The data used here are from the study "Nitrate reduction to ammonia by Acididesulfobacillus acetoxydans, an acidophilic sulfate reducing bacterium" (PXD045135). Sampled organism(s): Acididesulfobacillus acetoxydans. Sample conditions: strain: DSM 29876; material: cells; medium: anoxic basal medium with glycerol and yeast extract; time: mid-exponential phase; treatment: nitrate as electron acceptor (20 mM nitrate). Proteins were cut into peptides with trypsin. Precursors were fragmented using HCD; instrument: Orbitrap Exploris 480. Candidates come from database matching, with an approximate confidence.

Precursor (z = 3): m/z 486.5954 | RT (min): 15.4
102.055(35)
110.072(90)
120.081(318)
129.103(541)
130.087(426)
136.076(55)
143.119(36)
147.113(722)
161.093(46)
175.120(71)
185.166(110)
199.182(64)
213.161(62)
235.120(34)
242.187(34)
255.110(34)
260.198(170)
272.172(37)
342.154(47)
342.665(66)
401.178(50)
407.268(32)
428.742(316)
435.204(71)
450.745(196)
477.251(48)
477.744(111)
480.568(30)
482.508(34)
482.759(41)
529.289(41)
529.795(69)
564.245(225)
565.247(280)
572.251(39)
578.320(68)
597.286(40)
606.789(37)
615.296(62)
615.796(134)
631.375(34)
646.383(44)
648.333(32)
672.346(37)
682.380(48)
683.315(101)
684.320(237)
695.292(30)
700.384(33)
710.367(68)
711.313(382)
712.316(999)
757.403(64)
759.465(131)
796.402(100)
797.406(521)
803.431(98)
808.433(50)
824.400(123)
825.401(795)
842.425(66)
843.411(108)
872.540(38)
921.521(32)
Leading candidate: TSNPHITHYFIK
Estimated probability: 0.99
PTMs: none
Elemental formula: C68H100N18O18
Theoretical neutral mass: 1456.7463 Da
Mass error: +12.4 ppm
Protein match: Maebl (DEACI_1944, A0A8S0WQ07)
Location: 236-247
Observed mass: 1456.764 Da
Order not shown by the fragments: T1-N3, T7-Y9
Interpreted peaks: y1 147.113 | y1-H2O 129.103 | y1-NH3 130.087 | immonium F 120.081 | y2 260.198 | immonium H 110.072 | y8++ 529.795 | y9++ 578.320 | immonium Y 136.076 | y6 808.433 | a2 161.093 | y2-H2O 242.187 | y7 921.521 | y3 407.268